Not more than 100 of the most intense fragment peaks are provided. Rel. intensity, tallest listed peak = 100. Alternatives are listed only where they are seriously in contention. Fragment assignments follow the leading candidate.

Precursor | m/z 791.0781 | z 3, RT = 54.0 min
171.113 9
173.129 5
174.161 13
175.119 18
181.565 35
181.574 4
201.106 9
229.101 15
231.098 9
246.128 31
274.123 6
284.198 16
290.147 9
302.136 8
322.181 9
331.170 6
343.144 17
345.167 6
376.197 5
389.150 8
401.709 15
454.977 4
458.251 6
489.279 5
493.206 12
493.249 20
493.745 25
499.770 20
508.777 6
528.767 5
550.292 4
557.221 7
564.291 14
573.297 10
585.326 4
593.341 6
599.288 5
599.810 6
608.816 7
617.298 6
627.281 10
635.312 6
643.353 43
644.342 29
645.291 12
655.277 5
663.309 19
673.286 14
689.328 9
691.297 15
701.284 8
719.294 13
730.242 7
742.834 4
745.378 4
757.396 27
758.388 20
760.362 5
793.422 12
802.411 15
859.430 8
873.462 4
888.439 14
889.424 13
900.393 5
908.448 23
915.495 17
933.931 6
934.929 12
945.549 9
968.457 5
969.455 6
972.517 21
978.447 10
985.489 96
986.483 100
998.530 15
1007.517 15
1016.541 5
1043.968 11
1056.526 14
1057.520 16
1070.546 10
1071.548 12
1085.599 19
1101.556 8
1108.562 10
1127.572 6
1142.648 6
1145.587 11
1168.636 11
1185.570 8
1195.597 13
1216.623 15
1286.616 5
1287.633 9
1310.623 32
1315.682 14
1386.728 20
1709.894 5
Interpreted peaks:
y1 175.12
y3 376.20
y5 643.35
y5++ 322.18
y6 757.40
y7 888.44
y8 985.49
y8++ 493.25
y9 1056.53
y9++ 528.77
y10 1185.57
y11 1286.62
b2 171.11
b6 663.31
b7 760.36
b8 859.43
b9 972.52
b10 1085.60
b12 1315.68
b13 1386.73
y8-NH3 968.46
y20-H2O++ 1127.57
b11-H2O 1168.64
a6 635.31
int TEA 302.14
int PMN 343.14
int PEEH 493.21
int PEEHPV 689.33
y8-NH3 isotope 969.46
y9 isotope 1057.52
Peptide: VAPEEHPVLLTEAPMNPK[Acetyl]SNR (very strong, 99%)
Modifications: acetylation on K18
Formula: C103H167N29O33S
Explained intensity: 35%
Cleavages seen: 14 of 20
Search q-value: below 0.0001
Organism: Saccharomyces cerevisiae
Residues the ladder does not order: V1-A2, P3-H6, P17-K18, S19-N20

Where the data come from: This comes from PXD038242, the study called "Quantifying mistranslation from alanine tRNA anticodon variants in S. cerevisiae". Species of origin: Saccharomyces cerevisiae. Experimental condition: material: cells; medium: medium lacking leucine and uracil. Protein digestion was performed with trypsin. For these measurements the instrument was Orbitrap Eclipse and fragmentation was done by HCD.